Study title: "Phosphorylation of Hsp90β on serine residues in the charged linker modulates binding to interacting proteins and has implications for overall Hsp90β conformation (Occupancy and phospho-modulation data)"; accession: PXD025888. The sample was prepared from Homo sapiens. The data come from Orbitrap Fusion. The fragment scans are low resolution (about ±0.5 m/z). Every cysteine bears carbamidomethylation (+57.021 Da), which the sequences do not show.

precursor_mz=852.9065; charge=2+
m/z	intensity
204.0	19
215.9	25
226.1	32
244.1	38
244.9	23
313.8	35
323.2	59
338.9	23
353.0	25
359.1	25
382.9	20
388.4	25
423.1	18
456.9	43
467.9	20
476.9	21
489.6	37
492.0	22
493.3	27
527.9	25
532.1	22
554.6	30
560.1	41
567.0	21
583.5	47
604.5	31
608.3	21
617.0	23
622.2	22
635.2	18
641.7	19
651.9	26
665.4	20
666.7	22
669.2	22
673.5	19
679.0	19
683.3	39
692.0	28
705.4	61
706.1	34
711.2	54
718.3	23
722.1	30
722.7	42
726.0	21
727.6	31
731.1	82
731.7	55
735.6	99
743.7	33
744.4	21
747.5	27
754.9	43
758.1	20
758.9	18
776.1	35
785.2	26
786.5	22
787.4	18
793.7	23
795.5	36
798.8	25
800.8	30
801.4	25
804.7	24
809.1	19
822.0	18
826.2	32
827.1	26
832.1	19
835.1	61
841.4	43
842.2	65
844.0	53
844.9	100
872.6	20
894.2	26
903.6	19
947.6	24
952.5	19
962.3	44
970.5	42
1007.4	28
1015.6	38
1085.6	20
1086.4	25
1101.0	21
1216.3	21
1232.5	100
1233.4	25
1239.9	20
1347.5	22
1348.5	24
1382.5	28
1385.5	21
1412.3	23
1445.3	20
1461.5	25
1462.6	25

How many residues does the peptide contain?
14 residues in total.

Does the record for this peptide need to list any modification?
Yes, specifically a heavy SILAC label on K8, a heavy SILAC label on R11 and a heavy SILAC label on K14.

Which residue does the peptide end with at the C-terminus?
Lysine, i.e. K.

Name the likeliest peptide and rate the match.
NENDFDEK[+8.0142]SER[+10.0083]PAK[+8.0142] - high, 99%

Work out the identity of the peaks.
- y2, 226.1
- y3, 323.2
- y6, 705.4
- y7, 841.4
- y8, 970.5
- y9, 1085.6
- y10, 1232.5
- y10++, 617.0
- y11, 1347.5
- b2, 244.1
- b10, 1216.3
- b11, 1382.5
- y8-H2O, 952.5
- b12-H2O or y12, 1461.5
- prec-H2O++, 844.0
- prec-NH3++, 844.9
- y10 M+1, 1233.4

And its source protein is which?
Mesoderm induction early response protein 1 (MIER1, Q8N108), residues 464 to 477.

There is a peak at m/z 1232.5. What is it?
m/z 1232.5 is due to y10, that is, the last 10 residues (FDEKSERPAK), charge 1+.

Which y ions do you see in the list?
y2, y3, y6, y7, y8, y9, y10 and y11.

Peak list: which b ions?
b2, b10 and b11.